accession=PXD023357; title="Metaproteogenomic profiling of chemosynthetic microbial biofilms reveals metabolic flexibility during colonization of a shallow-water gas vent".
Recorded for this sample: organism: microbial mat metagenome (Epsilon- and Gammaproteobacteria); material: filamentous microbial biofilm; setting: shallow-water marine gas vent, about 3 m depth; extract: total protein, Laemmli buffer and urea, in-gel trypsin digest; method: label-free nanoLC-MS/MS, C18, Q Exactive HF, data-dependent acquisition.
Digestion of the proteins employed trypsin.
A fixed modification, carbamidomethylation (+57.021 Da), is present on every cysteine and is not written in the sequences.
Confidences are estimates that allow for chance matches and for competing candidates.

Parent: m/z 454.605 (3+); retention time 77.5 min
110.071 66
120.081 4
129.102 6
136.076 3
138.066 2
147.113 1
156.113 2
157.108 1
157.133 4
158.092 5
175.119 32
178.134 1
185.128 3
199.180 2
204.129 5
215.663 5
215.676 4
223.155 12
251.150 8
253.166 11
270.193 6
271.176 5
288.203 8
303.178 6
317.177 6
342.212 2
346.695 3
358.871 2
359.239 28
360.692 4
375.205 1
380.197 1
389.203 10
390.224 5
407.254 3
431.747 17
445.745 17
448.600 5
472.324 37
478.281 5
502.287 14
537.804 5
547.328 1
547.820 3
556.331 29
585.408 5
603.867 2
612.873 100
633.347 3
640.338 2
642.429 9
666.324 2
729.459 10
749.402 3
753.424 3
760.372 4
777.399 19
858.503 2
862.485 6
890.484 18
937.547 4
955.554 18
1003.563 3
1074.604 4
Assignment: HLRPESGLLALR (0.50); HLRPESGLLAIR (0.50)
Fragment assignments, assuming the first: 175.119 is y1 +R, 288.203 is y2 +L, 359.239 is y3 +A, 472.324 is y4 +L, 585.408 is y5 +L, 642.429 is y6 +G, 729.459 is y7 +S, 858.503 is y8 +E, 955.554 is y9 +P, 478.281 is y9(2+), 556.331 is y10(2+) +R, 612.873 is y11(2+) +L, 251.150 is b2 +HL, 407.254 is b3 +R, 204.129 is b3(2+), 633.347 is b5 +PE, 317.177 is b5(2+), 360.692 is b6(2+) +S, 777.399 is b7 +G, 389.203 is b7(2+), 890.484 is b8 +L, 445.745 is b8(2+), 1003.563 is b9 +L, 502.287 is b9(2+), 1074.604 is b10 +A, 537.804 is b10(2+), 157.108 is y1-H2O, 158.092 is y1-NH3, 270.193 is y2-H2O, 271.176 is y2-NH3, 342.212 is y3-NH3, 937.547 is y9-H2O, 547.328 is y10-H2O(2+), 547.820 is y10-NH3(2+), 603.867 is y11-H2O(2+), 390.224 is b3-NH3, 760.372 is b7-NH3, 380.197 is b7-H2O(2+), 223.155 is a2, 749.402 is a7, 862.485 is a8, 448.600 is parent-H2O(3+), 157.133 is internal-LA-CO, 185.128 is internal-LA, 110.071 is immonium H